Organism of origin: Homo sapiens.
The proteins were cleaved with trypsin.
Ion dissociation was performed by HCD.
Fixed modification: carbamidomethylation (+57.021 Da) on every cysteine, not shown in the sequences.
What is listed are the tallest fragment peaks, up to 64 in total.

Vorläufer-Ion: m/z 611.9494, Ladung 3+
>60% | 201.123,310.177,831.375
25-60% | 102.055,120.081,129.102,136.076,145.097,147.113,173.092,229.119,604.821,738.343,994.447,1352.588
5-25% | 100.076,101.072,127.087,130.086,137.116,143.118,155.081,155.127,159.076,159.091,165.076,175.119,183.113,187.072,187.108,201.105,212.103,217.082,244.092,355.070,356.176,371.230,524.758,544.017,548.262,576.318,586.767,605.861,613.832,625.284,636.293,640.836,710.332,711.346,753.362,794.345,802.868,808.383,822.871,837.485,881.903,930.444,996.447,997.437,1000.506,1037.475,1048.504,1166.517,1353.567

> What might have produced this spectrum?
ATGEGFVEFRN(deam)EADYK - 99%

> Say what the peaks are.
Imm-E 102.055 | Imm-F 120.081 | y1-18 129.102 | y1-17 130.086 | Imm-Y 136.076 | a2 145.097 | y1 147.113 | b2-18 155.081 | internal TG 159.076 | b2 173.092 | internal GE 187.072 | internal VE-28 201.123 | b3-18 212.103 | internal VE 229.119 | internal GEG 244.092 | y2 310.177 | y9^2+ 586.767 | y5 625.284 | y10^2+ 636.293 | y12^2+ 738.343 | y13-17^2+ 794.345 | y13^2+ 802.868 | y14-17^2+ 822.871 | y14^2+ 831.375 | y15^2+ 881.903

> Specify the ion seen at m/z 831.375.
The ion y14^2+ accounts for m/z 831.375: the last 14 residues (GEGFVEFRNEADYK), charge 2+.

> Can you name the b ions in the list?
b2.

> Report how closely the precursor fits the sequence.
From the calculated m/z, 611.9478, an error of +2.5 ppm follows.